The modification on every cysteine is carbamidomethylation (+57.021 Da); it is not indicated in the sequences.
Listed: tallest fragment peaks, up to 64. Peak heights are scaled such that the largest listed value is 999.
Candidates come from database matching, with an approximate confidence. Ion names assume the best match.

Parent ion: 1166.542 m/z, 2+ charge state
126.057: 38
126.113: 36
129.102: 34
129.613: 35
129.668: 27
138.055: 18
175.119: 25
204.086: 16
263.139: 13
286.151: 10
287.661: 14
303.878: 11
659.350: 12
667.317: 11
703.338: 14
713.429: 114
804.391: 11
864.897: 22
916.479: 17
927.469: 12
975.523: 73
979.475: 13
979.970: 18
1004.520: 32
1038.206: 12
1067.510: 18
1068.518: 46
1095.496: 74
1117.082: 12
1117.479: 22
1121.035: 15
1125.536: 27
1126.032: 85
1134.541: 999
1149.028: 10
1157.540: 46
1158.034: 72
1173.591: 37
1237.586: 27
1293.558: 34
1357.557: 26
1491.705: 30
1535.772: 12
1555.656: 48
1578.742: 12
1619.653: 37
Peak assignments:
175.119  y1
286.151  b2
713.429  y7
975.523  y9
1095.496  b9
1134.541  parent-CH4SO++
1157.540  parent-H2O++
1158.034  parent-NH3++
1173.591  y11-CH4SO
1237.586  y11
1293.558  b11-CH4SO
1357.557  b11
1555.656  b13-CH4SO
1619.653  b13
Peptide: REHINLGCDM(+15.99)DFDIAGPSIR
How sure: 0.90
Competing matches: none found
Modified residues: oxidation on M10 | Monoisotopic mass: 2331.0736 Da | Backbone bonds with an ion: 5 of 19 | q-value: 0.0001 | Protein match: Non-selective voltage-gated ion channel VDAC1 (VDAC1, P21796) | Taxon: Homo sapiens | Order not shown by the fragments: R1-E2, H3-D9, M10-D11, F12-D13, I14-I19

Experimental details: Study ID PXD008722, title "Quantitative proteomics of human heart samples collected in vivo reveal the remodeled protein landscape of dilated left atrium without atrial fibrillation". Origin (species): Homo sapiens. Experimental condition: material: right atrium biopsy; clinical group: mitral valve regurgitation; fraction: 3. Digestion enzyme: trypsin. The instrument in this experiment was Q Exactive; ions were fragmented by HCD.